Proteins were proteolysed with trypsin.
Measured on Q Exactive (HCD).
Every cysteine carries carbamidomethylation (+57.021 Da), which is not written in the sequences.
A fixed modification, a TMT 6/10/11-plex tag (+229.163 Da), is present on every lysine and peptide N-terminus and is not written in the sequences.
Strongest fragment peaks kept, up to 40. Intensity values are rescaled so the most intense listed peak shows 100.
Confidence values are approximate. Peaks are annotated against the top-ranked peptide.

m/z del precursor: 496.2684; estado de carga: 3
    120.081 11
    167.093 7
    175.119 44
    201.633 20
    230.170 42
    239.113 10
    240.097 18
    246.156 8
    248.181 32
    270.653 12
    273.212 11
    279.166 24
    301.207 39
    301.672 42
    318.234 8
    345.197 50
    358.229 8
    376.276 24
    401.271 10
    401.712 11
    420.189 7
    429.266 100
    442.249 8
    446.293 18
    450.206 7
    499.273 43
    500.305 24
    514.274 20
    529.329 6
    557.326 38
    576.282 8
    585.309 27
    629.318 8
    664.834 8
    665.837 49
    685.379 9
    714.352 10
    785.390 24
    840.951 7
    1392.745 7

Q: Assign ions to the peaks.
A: y1 +R at 175.119; y2 +A at 246.156; y3^2 +R at 201.633; y5^2 +AE at 301.672; y7^2 +AE at 401.712; b1 +A at 301.207; b2 +Q at 429.266; b3 +Q at 557.326; b4 +Q at 685.379; y4-NH3 at 514.274; y5-NH3 at 585.309; y6-NH3 at 714.352; y7-NH3 at 785.390; a1 at 273.212; a2 at 401.271; a3 at 529.329; whole tag at 230.170

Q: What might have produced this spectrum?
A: AQQQAEAERAR (almost certain, 99%)